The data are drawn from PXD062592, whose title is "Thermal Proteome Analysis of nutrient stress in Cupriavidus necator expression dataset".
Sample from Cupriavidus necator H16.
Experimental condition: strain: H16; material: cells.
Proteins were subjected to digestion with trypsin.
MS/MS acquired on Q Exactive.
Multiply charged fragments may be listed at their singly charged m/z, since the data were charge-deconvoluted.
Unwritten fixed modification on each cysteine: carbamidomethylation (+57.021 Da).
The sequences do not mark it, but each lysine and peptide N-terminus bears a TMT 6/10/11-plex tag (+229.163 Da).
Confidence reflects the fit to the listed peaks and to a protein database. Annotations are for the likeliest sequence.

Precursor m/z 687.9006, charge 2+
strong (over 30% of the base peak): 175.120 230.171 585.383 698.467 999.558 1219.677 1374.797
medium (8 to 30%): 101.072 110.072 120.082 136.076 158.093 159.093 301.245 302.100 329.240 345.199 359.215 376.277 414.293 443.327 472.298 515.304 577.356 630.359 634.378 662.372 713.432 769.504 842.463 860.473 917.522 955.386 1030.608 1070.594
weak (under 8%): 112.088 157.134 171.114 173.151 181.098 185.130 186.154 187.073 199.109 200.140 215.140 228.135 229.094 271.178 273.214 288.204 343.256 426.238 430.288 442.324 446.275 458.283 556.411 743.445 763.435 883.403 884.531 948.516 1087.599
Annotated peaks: 175.12: y1; 288.20: y2; 713.43: y6; 917.52: y8; 1030.61: y9; 345.20: b1; 458.28: b2; 515.30: b3; 662.37: b4; 860.47: b6; 1087.60: b8; 158.09: y1-NH3; 271.18: y2-NH3; 842.46: b6-H2O; 430.29: a2; 634.38: a4; 1374.80: parent; 426.24: int PTLN; 112.09: Imm-R-NH3; 120.08: Imm-F; 230.17: cleaved tag
Candidate: DLGFPTLNLR
Probability correct: 0.99
Modifications: only the fixed ones; Chemical formula: C60[13C]4H104N15[15N]O17; Calculated monoisotopic mass: 1373.7870 Da; Intensity explained: 45%; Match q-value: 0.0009; Precursor neutral mass: 1373.787 Da